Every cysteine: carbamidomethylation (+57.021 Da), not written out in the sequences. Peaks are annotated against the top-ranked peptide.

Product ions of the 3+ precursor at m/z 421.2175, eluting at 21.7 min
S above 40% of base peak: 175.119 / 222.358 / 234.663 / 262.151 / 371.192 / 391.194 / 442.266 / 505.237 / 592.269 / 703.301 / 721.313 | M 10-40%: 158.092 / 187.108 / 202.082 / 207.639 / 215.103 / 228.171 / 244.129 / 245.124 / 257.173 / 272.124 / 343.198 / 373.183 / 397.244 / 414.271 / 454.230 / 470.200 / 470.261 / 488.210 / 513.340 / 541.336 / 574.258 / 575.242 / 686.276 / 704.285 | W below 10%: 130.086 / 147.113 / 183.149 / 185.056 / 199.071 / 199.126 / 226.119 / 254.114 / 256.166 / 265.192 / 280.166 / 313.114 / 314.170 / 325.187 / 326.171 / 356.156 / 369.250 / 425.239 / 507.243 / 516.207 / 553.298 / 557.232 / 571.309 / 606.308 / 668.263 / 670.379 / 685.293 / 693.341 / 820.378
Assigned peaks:
y1: 175.119
y2: 262.151
y3: 391.194
y4: 505.237
y5: 592.269
y6: 721.313
y7: 820.378
b2: 228.171
b3: 343.198
b4: 442.266
b5: 541.336
b6: 670.379
y1-17: 158.092
y2-17: 245.124
y3-18: 373.183
y4-17: 488.210
y5-18: 574.258
y5-17: 575.242
y6-18: 703.301
y6-17: 704.285
b3-18: 325.187
b3-17: 326.171
b4-17: 425.239
a4: 414.271
a5: 513.340
int. DV-28: 187.108
int. SN: 202.082
int. DV: 215.103
int. KD: 244.129
int. DVV: 314.170
Best hit: VKDVVESNESR (almost certain, 99%)
Mods: none
Calculated mass: 1260.6310 Da
Cleavages seen: 9 of 10
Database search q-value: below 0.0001
Organism: Cajanus cajan
Neutral mass: 1260.631 Da
Order not shown by the fragments: V1-K2

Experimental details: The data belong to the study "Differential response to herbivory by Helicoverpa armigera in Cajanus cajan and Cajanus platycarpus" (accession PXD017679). This one is from Cajanus cajan. Recorded for this sample: material: leaf. The digest was prepared with trypsin. The measurements were made on Q Exactive HF.